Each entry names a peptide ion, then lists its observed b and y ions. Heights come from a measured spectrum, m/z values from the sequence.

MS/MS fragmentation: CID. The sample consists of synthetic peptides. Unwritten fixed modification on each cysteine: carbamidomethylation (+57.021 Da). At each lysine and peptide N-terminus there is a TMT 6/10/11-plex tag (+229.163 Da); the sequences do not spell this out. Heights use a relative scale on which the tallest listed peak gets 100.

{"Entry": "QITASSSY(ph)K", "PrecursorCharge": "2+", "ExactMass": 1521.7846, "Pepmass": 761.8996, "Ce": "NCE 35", "peaks": [[358.229, 96, "b1"], [376.276, 26, "y1"], [471.313, 83, "b2"], [572.361, 67, "b3"], [619.305, 14, "y2"], [643.398, 80, "b4"], [706.337, 32, "y3"], [730.430, 89, "b5"], [793.369, 52, "y4"], [817.462, 18, "b6"], [880.401, 89, "y5"], [904.494, 9, "b7"], [951.439, 57, "y6"], [1052.486, 100, "y7"], [1147.523, 20, "b8"], [1165.570, 58, "y8"]]}

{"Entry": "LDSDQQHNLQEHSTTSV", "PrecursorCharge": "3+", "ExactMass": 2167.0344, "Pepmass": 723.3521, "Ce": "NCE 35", "peaks": [[306.166, 2, "y3"], [343.254, 2, "b1"], [407.214, 2, "y4"], [458.281, 12, "b2"], [494.246, 4, "y5"], [501.249, 2, "y9 2+"], [527.262, 19, "b7 2+"], [545.313, 5, "b3"], [584.283, 24, "b8 2+"], [626.799, 8, "y11 2+"], [631.305, 12, "y6"], [640.825, 30, "b9 2+"], [660.340, 38, "b4"], [690.829, 92, "y12 2+"], [704.855, 100, "b10 2+"], [754.858, 5, "y13 2+"], [760.347, 9, "y7"], [769.376, 23, "b11 2+"], [788.399, 7, "b5"], [837.905, 35, "b12 2+"], [855.888, 5, "y15 2+"], [881.421, 11, "b13 2+"], [888.406, 5, "y8"], [913.401, 2, "y16 2+"], [916.457, 18, "b6"], [931.945, 4, "b14 2+"], [982.469, 4, "b15 2+"], [1001.490, 4, "y9"], [1025.985, 2, "b16 2+"], [1053.516, 2, "b7"], [1115.533, 7, "y10"], [1252.592, 2, "y11"], [1408.702, 3, "b10"]]}

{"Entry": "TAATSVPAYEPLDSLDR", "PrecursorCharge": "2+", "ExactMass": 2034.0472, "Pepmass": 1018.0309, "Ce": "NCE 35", "peaks": [[331.218, 3, "b1"], [402.255, 2, "b2"], [473.292, 14, "b3"], [490.262, 26, "y4"], [574.340, 9, "b4"], [605.289, 3, "y5"], [661.372, 23, "b5"], [687.849, 1, "y12 2+"], [718.373, 1, "y6"], [731.365, 6, "y13 2+"], [760.440, 40, "b6"], [815.426, 34, "y7"], [852.926, 3, "y16 2+"], [857.493, 3, "b7"], [928.530, 11, "b8"], [944.468, 9, "y8"], [1091.593, 8, "b9"], [1107.532, 4, "y9"], [1178.569, 1, "y10"], [1220.636, 22, "b10"], [1275.622, 100, "y11"], [1317.689, 2, "b11"], [1374.690, 9, "y12"], [1430.773, 2, "b12"], [1461.722, 10, "y13"], [1545.800, 21, "b13"], [1562.770, 8, "y14"], [1633.807, 3, "y15"], [1704.844, 7, "y16"], [1860.943, 9, "b16"]]}

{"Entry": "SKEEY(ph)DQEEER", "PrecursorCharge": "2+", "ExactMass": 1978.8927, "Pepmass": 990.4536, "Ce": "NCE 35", "peaks": [[304.162, 4, "y2"], [433.204, 5, "y3"], [562.247, 3, "y4"], [588.291, 3, "b5 2+"], [589.206, 2, "y8 2+"], [674.460, 12, "b2"], [690.305, 54, "y5"], [709.834, 1, "b7 2+"], [803.503, 14, "b3"], [805.332, 6, "y6"], [832.356, 6, "y10 2+"], [903.398, 16, "b10 2+"], [932.545, 100, "b4"], [1048.362, 8, "y7"], [1175.575, 1, "b5"], [1177.405, 4, "y8"], [1290.602, 70, "b6"], [1418.661, 2, "b7"], [1547.703, 6, "b8"], [1663.705, 1, "y10"], [1676.746, 8, "b9"], [1805.788, 12, "b10"]]}

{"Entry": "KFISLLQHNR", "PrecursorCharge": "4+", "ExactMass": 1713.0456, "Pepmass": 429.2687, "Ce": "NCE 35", "peaks": [[175.119, 9, "y1"], [213.614, 5, "y3 2+"], [277.643, 2, "y4 2+"], [289.162, 8, "y2"], [294.218, 3, "b1 2+"], [334.185, 4, "y5 2+"], [367.752, 4, "b2 2+"], [376.549, 4, "y9 3+"], [390.727, 8, "y6 2+"], [424.294, 2, "b3 2+"], [467.810, 26, "b4 2+"], [475.971, 4, "b8 3+"], [513.985, 4, "b9 3+"], [524.352, 100, "b5 2+"], [554.279, 22, "y4"], [564.320, 4, "y9 2+"], [580.894, 40, "b6 2+"], [644.923, 16, "b7 2+"], [667.363, 3, "y5"]]}

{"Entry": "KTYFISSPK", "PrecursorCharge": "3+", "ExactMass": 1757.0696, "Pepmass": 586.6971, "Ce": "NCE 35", "peaks": [[237.168, 5, "y2 2+"], [280.684, 5, "y3 2+"], [294.218, 4, "b1 2+"], [344.742, 13, "b2 2+"], [376.276, 22, "y1"], [426.273, 45, "b3 2+"], [473.328, 88, "y2"], [499.807, 100, "b4 2+"], [556.349, 98, "b5 2+"], [560.361, 25, "y3"], [599.865, 32, "b6 2+"], [643.381, 41, "b7 2+"], [647.393, 75, "y4"], [688.476, 2, "b2"], [691.908, 3, "b8 2+"], [760.477, 27, "y5"], [851.539, 4, "b3"], [907.545, 18, "y6"], [998.608, 8, "b4"], [1070.608, 3, "y7"], [1111.692, 5, "b5"], [1171.656, 3, "y8"], [1198.724, 3, "b6"], [1285.756, 3, "b7"]]}

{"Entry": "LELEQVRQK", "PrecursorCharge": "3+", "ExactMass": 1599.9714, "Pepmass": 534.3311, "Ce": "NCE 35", "peaks": [[330.721, 3, "y3 2+"], [343.254, 13, "b1"], [376.276, 37, "y1"], [380.256, 8, "y4 2+"], [444.285, 82, "y5 2+"], [472.297, 45, "b2"], [504.334, 47, "y2"], [508.806, 8, "y6 2+"], [549.329, 32, "b7 2+"], [565.348, 79, "y7 2+"], [585.381, 39, "b3"], [613.359, 5, "b8 2+"], [629.869, 53, "y8 2+"], [660.435, 3, "y3"], [714.424, 100, "b4"], [842.482, 34, "b5"], [941.551, 8, "b6"]]}

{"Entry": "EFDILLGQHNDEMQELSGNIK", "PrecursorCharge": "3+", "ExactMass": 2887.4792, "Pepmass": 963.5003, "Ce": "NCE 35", "peaks": [[302.205, 2, "y3 2+"], [330.716, 6, "y4 2+"], [359.213, 11, "b1"], [376.276, 39, "y1"], [489.360, 13, "y2"], [506.281, 20, "b2"], [559.324, 2, "y8 2+"], [603.403, 9, "y3"], [621.308, 63, "b3"], [624.845, 6, "y9 2+"], [660.424, 63, "y4"], [698.875, 19, "b10 2+"], [734.392, 31, "b4"], [746.879, 6, "y11 2+"], [747.456, 96, "y5"], [756.388, 61, "b11 2+"], [820.910, 67, "b12 2+"], [847.476, 85, "b5"], [860.540, 61, "y6"], [886.430, 43, "b13 2+"], [936.460, 83, "y14 2+"], [950.459, 54, "b14 2+"], [989.583, 28, "y7"], [1014.980, 100, "b15 2+"], [1017.582, 13, "b7"], [1021.512, 13, "y16 2+"], [1071.522, 78, "b16 2+"], [1115.038, 19, "b17 2+"], [1117.641, 37, "y8"], [1134.596, 33, "y18 2+"], [1143.549, 7, "b18 2+"], [1145.640, 19, "b8"], [1192.110, 4, "y19 2+"], [1200.571, 13, "b19 2+"], [1248.682, 28, "y9"], [1257.113, 30, "b20 2+"], [1265.644, 4, "y20 2+"], [1282.699, 4, "b9"], [1377.724, 19, "y10"], [1396.742, 4, "b10"], [1492.751, 9, "y11"], [1511.769, 6, "b11"], [1606.794, 7, "y12"], [1640.812, 2, "b12"], [1771.852, 2, "b13"]]}